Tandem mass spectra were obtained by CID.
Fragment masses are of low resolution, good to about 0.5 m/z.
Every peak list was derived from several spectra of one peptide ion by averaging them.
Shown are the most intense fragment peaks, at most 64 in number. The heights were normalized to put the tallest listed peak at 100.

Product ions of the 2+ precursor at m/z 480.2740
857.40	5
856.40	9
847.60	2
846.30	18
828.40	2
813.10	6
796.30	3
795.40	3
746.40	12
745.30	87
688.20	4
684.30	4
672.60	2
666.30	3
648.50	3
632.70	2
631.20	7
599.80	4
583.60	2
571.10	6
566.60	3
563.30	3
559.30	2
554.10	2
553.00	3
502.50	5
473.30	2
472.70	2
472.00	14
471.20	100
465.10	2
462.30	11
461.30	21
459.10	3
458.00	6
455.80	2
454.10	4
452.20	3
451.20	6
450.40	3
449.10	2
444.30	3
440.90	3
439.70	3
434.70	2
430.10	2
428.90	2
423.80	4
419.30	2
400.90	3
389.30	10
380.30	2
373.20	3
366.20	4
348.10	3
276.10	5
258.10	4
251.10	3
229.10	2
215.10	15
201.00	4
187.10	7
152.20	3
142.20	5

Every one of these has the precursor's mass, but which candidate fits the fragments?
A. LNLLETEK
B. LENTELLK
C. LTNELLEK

C, which is LTNELLEK.

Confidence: 99%
Fragment assignments: 276.10 (y2); 389.30 (y3); 631.20 (y5); 745.30 (y6); 846.30 (y7); 215.10 (b2); 458.00 (b4); 571.10 (b5); 684.30 (b6); 258.10 (y2-H2O); 828.40 (y7-H2O); 666.30 (b6-H2O); 795.40 (b7-H2O); 187.10 (a2); 471.20 (precursor-H2O++); 746.40 (y6 13C)